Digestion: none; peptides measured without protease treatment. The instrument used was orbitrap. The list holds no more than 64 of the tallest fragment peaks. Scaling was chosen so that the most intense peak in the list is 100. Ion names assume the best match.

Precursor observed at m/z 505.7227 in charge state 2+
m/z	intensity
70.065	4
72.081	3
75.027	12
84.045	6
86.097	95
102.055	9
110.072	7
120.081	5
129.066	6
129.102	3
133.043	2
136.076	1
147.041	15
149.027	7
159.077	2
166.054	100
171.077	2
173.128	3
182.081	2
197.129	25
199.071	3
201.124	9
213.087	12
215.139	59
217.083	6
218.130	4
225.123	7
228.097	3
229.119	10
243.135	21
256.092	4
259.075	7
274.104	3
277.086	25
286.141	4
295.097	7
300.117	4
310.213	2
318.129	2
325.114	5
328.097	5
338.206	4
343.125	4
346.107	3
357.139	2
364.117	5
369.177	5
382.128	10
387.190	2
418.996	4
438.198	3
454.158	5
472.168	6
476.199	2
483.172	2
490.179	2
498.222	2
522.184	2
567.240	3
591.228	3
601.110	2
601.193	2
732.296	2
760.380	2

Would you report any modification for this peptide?
Yes, it bears oxidation on M9.

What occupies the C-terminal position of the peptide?
It is methionine (M).

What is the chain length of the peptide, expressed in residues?
A total of 9 residues.

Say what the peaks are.
immonium E-18 at 84.045, immonium L/I at 86.097, a_1 at 102.055, internal GT at 159.077, y_1 at 166.054, internal SE-18 at 199.071, internal ID-28 at 201.124, a_2 at 215.139, internal SE at 217.083, b_2-18 at 225.123, internal ID at 229.119, b_2 at 243.135, internal DGT-18 at 256.092, internal DGT at 274.104, y_2-18 at 277.086, internal IDG at 286.141, y_2 at 295.097, y_3-64 at 318.129, b_3-18 at 338.206, y_3-18 at 364.117, y_3 at 382.128, internal IDGT at 387.190, y_5-64 at 476.199, y_4 at 483.172, y_5-18 at 522.184, y_6-64 at 591.228

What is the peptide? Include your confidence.
EIIDGTSEM(+15.99) 99%

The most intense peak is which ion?
mz=166.054; ion=y_1; description=the last residue (M), charge 1+

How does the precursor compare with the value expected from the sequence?
Taking 505.7210 as the calculated m/z, the error equals +3.4 ppm.

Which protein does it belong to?
Sp110 nuclear body protein (SP110, Q9HB58), residues 350 to 358.

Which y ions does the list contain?
y1, y2, y3 and y4.